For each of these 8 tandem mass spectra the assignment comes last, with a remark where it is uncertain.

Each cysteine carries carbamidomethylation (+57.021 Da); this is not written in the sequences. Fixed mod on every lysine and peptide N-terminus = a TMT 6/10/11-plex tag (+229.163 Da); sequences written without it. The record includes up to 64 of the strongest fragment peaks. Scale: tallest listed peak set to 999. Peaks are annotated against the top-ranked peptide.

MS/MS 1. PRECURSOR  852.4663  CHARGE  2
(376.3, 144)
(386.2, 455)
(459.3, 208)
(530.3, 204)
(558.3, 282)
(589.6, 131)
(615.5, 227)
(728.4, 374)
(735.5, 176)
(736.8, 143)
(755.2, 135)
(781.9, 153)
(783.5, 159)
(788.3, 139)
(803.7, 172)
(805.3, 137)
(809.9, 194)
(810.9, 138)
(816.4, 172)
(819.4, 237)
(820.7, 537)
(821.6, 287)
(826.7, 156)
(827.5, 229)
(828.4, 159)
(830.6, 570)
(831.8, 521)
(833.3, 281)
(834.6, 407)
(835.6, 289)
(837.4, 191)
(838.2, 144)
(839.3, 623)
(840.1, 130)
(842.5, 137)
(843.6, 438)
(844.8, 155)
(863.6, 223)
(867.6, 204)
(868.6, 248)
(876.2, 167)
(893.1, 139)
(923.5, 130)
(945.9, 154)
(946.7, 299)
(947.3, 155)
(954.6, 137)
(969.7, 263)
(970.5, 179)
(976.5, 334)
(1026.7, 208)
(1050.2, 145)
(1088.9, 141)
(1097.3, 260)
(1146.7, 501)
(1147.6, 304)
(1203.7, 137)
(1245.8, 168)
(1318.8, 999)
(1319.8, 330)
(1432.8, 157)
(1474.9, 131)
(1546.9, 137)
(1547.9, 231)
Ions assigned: b10 at 1318.8; y10 at 1146.7; y3 at 386.2; precursor-H2O(2+) at 843.6; b5 at 728.4; y8 at 976.5; b10 M+1 at 1319.8; y10 M+1 at 1147.6; b3 at 558.3; b7 at 969.7; b4 at 615.5; y7 at 863.6; b2 at 459.3; a3 at 530.3; b7 M+1 at 970.5; y6 at 735.5; y11 at 1245.8; b11 at 1432.8; b9 at 1203.7
Top hit: TQVGLIQYAN(deam)NPR (confident, 99%)
PTMs: deamidation on N10 | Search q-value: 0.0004 | Stretches of unproven order: T1-Q2, Y8-A9, P12-R13

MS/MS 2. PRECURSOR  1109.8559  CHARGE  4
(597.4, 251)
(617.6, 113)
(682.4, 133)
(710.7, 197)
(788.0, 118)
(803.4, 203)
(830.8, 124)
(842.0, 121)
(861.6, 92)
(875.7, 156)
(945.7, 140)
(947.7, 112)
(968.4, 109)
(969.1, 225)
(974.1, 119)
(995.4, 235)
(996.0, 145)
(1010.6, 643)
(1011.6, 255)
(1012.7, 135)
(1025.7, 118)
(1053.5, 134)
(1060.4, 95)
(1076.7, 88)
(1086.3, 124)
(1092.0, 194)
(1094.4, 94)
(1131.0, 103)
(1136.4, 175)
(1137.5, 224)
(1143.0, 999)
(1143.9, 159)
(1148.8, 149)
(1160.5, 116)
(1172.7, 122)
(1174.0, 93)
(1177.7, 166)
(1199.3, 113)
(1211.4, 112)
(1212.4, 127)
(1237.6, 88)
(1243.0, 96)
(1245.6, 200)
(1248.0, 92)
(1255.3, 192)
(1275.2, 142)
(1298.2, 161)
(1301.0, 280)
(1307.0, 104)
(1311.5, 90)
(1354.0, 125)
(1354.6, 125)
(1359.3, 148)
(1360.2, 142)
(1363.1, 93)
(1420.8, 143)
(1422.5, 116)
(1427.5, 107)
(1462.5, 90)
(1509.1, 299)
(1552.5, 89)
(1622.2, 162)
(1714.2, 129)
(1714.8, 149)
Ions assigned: y29(3+) at 1143.0; b7 at 1010.6; b24(2+) at 1509.1; b7 M+1 at 1011.6; y10(2+) at 597.4; y15(2+) at 995.4; y6 at 803.4; y20(2+) at 1245.6; y12(2+) at 710.7; b26(2+) at 1622.2; y14(2+) at 945.7; b4 at 682.4; y20(3+) at 830.8; b16(2+) at 974.1; y18(3+) at 788.0; y4 at 617.6
Top hit: TTHLSIQPPSADLEVQAGQEDVKLPEGPVHEGAGLK as its M+1 isotope (unlikely, 35%); else TTHLSIQPPSADLEVQAGQ(deam)EDVKLPEGPVHEGAGLK (unlikely, 20%); else TTHLSIQPPSADLEVQ(deam)AGQEDVKLPEGPVHEGAGLK (unlikely, 5%)

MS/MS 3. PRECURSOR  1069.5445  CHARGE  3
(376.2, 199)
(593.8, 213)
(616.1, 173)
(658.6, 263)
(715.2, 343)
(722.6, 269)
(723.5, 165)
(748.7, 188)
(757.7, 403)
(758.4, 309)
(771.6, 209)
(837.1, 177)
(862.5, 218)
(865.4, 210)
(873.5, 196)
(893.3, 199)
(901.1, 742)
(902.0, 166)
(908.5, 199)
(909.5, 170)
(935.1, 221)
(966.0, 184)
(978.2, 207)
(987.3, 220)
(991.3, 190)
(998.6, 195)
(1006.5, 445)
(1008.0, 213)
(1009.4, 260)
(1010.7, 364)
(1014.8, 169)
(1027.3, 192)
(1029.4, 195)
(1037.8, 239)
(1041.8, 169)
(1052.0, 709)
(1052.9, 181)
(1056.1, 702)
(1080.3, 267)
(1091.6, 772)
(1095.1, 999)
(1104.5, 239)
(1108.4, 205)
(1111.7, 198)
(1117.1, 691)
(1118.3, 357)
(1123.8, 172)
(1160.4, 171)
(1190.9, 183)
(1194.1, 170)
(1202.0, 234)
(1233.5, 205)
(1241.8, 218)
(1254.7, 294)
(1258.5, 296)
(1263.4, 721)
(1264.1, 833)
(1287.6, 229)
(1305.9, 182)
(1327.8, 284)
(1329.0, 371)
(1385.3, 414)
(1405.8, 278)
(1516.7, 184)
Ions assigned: b11(2+) at 901.1; b14(2+) at 1052.0; y17(2+) at 1010.7; b8(2+) at 715.2; y12 at 1405.8; b7(2+) at 658.6; y9 at 1104.5; b13(2+) at 987.3; y7 at 862.5; b6(2+) at 593.8; b9(2+) at 771.6; b13-H2O(2+) at 978.2; y10 at 1233.5; b15(2+) at 1108.4; y8 at 991.3; b22(2+) or y13-NH3 at 1516.7; b10(2+) at 837.1
Top hit: LEKELDEIIMQTAEIENEDEAER as its M+1 isotope (confident, 98%)
PTMs: only the fixed ones | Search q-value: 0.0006 | Stretches of unproven order: L1-D6, T12-A13, N17-R23

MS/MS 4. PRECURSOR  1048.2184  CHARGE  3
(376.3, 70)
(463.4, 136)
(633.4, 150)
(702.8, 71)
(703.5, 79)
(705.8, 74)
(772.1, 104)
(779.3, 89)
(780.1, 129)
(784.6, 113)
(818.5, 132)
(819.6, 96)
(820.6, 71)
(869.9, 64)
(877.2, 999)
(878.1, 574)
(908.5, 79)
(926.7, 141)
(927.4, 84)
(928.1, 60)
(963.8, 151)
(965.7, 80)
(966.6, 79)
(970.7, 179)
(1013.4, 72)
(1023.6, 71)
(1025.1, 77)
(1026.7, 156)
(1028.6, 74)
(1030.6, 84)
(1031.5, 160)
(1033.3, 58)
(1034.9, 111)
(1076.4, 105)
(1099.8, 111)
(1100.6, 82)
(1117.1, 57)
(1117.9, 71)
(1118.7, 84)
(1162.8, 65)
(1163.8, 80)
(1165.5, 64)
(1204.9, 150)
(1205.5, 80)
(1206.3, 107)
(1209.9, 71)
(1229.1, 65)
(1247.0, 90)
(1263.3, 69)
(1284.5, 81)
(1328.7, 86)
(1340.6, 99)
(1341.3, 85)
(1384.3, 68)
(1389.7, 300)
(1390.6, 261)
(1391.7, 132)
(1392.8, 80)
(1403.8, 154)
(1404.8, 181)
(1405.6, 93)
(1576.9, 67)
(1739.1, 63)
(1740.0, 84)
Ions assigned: y11 at 1403.8; y4 at 633.4; y2 at 463.4; b5 at 818.5; b22(2+) at 1340.6; b7 at 1030.6; b13 M+1 at 1740.0; b19(2+) at 1205.5; y1 at 376.3; y19(2+) at 1162.8; b13(2+) at 869.9; b13 at 1739.1
Top hit: VTFQLPDPSITFYPDDQESVGISK as its M+1 isotope (probable, 90%)
PTMs: only the fixed ones | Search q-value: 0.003 | Stretches of unproven order: V1-L5, P6-D7, P8-Y13, P14-S19, G21-I22

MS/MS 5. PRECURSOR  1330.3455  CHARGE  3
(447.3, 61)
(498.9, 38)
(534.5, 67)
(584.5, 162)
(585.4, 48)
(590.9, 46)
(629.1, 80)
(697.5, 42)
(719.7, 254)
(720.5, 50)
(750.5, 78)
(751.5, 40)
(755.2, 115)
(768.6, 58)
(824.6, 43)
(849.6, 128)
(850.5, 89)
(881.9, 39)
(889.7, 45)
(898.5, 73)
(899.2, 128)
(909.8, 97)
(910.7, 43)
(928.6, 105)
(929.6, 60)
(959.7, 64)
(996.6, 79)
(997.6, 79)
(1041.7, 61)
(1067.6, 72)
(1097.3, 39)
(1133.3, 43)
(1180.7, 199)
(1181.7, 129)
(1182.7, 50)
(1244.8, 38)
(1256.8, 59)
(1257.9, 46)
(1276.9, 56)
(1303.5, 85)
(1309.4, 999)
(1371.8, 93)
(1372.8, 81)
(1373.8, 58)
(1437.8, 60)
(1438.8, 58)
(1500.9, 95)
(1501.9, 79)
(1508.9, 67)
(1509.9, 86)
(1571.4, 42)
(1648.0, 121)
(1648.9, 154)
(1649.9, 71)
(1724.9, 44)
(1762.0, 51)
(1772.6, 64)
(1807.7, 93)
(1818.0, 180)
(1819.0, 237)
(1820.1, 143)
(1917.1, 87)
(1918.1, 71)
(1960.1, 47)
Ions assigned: b22(2+) at 1309.4; b11(2+) at 719.7; y14 at 1819.0; b9 at 1180.7; y3 at 584.5; y12 at 1648.9; y14 M+1 at 1820.1; b9 M+1 at 1181.7; b6 at 849.6; b12(2+) at 755.2; y6 at 928.6; b31(2+) at 1807.7; b6 M+1 at 850.5; y10 at 1372.8; b7 at 996.6; b8 at 1067.6; y12 M+1 at 1649.9; b12 at 1508.9; y15(2+) at 959.7; y2 at 447.3; y7 at 1041.7; y6 M+1 at 929.6; b11 at 1437.8; y10 M+1 at 1373.8; y5 at 768.6; b11 M+1 at 1438.8; y21(2+) at 1276.9; y13 at 1762.0; y3 M+1 at 585.4; b14 at 1724.9; y4 at 697.5; b21(2+) at 1244.8
Top hit: FQSSAVM(ox)ALQEASEAYLVGLFEDTN(deam)LCAIHAK (possible, 55%); else FQSSAVM(ox)ALQEASEAYLVGLFEDTNLCAIHAK as its M+1 isotope (unlikely, 30%)

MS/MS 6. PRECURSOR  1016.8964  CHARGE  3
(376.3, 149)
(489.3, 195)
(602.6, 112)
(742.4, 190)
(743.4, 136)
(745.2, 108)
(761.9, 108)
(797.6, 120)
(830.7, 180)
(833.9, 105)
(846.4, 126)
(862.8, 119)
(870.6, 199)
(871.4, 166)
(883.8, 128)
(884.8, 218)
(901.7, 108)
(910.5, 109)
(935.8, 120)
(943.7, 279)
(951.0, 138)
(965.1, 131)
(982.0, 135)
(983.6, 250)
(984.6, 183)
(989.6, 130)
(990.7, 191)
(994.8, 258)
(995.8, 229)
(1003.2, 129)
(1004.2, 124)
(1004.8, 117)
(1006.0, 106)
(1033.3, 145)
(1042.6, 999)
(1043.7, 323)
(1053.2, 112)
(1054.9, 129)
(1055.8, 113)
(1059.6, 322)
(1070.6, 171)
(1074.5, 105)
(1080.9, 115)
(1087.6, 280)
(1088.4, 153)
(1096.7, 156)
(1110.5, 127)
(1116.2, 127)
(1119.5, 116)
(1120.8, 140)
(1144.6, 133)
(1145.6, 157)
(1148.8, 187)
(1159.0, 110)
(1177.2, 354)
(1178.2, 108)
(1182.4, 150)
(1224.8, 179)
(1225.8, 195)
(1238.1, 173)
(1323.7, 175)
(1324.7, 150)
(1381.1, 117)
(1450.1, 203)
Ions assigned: b8 at 1042.6; b8 M+1 at 1043.7; b7 at 943.7; y8 at 983.6; y7 at 870.6; y6 at 742.4; y8 M+1 at 984.6; b6 at 830.7; y10 at 1224.8; y11 at 1323.7; y9 at 1096.7; b21(2+) at 1182.4; y11 M+1 at 1324.7; b18(2+) at 1033.3; b24(2+) at 1381.1; b19-H2O(2+) at 1080.9; y19(2+) at 1053.2
Top hit: EDGSIVIVPATQTAIVQLLQGEHMLR as its M+1 isotope (probable, 90%)
PTMs: only the fixed ones | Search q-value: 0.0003 | Stretches of unproven order: E1-V6, P9-I15, E22-M24, L25-R26

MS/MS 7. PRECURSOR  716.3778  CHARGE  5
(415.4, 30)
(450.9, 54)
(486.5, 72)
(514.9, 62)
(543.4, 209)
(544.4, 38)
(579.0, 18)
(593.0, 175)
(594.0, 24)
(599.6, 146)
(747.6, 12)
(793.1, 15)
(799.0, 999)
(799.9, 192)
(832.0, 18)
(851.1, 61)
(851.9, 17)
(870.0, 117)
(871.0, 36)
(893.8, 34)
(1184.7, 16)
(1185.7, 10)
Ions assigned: y18(3+) at 799.0; b10(2+) at 543.4; b11(2+) at 593.0; y7(2+) at 599.6; y21(3+) at 870.0; b8(2+) at 486.5; b9(2+) at 514.9; y20(3+) at 851.1; b7(2+) at 450.9; y22(3+) at 893.8; b6(2+) at 415.4; b11 at 1184.7; b11 M+1 at 1185.7
Top hit: TSIVQAAAGGVPGGGSNN(deam)GKTPVCHQCHK (likely, 65%); else TSIVQAAAGGVPGGGSN(deam)NGKTPVCHQCHK (unlikely, 10%)

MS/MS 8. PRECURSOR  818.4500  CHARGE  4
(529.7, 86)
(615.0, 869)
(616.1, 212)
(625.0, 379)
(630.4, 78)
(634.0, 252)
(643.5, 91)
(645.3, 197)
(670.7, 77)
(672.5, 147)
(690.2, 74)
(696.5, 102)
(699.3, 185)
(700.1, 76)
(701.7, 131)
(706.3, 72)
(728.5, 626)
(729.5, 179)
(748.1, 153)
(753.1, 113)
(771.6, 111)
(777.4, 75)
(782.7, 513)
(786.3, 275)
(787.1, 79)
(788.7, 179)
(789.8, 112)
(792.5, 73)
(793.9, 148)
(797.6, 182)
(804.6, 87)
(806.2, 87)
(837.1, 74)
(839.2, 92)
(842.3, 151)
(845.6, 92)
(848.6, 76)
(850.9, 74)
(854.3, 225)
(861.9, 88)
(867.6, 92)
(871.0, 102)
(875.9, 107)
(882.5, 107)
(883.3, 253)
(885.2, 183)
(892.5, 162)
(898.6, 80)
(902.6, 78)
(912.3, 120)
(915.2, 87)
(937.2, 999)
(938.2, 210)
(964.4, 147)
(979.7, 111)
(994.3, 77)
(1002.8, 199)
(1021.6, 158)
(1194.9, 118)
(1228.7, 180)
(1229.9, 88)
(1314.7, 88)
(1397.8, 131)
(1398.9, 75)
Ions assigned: y16(2+) at 937.2; y10(2+) at 615.0; b5 at 728.5; y13(2+) at 782.7; b15(2+) at 854.3; y17(2+) at 1002.8; b14(2+) or a6 at 797.6; y10 at 1228.7; b5 M+1 at 729.5; b14-H2O(2+) at 788.7; b18(2+) at 1021.6; b17(2+) at 964.4; y11(2+) at 672.5; b12 at 1397.8; y21(2+) at 1194.9; b8 at 979.7; b7 or b16(2+) at 882.5; y14(2+) at 839.2; y10 M+1 at 1229.9; y5 at 630.4; b12 M+1 at 1398.9
Top hit: GLLSQPGPSSLMPVLGYDPPQLYLTQLR as its M+1 isotope (probable, 90%)
PTMs: only the fixed ones | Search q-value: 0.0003 | Stretches of unproven order: G1-Q5, P6-G7, S9-L11, P13-V14, G16-Y17, P19-Y23, L24-R28

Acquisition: The biological source of the sample is Homo sapiens. Proximity-labeling proteomics compared the interaction partners of the closely related G protein subunits Gαi1 and Gαi2 to explain why Gαi1 engages targets such as PDZ-RhoGEF more strongly. Labeled proteins were digested on bead, multiplexed with TMT 11-plex and fractionated, so each run mixes all conditions. On-bead tryptic digestion of proximity-labeled proteins, TMT 11-plex labeling, high-pH reversed-phase fractionation into eight fractions; nanoLC C18 50 cm, Orbitrap Fusion with multinotch SPS-MS3 quantitation. Protease for the digest: trypsin. Spectra from Orbitrap Fusion, fragmentation method CID. Fragment tolerance: 0.5 m/z.